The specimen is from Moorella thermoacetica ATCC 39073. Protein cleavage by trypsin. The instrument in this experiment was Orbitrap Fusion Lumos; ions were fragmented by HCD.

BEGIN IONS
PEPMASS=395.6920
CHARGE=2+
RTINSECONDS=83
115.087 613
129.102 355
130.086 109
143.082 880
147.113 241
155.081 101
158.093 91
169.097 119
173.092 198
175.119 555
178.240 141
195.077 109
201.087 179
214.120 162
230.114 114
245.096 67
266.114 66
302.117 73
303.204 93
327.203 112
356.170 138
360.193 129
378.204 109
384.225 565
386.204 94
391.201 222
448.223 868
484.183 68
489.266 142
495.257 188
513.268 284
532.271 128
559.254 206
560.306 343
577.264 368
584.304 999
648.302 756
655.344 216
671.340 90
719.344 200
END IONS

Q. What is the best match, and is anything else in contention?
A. AAAEGPM[Oxidation]K
Confidence: 99%

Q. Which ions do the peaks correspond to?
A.
* 115.087 = a_2
* 129.102 = y_1-18
* 130.086 = y_1-17
* 143.082 = b_2
* 147.113 = y_1
* 155.081 = GP internal
* 173.092 = AE-28 internal
* 201.087 = AE internal
* 214.120 = b_3
* 245.096 = PM[Oxidation] internal
* 302.117 = GPM[Oxidation] internal
* 327.203 = y_3-64
* 384.225 = y_4-64
* 391.201 = y_3
* 448.223 = y_4
* 513.268 = y_5-64
* 559.254 = y_5-18
* 577.264 = y_5
* 584.304 = y_6-64
* 648.302 = y_6
* 655.344 = y_7-64
* 719.344 = y_7

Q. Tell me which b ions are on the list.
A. b2 and b3.

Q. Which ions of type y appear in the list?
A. y1, y3, y4, y5, y6 and y7.

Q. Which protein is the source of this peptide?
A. Glyceraldehyde-3-phosphate dehydrogenase (Moth_0262, Q2RLU2), residues 263 to 270; the same sequence is also encoded elsewhere (other genes: 1).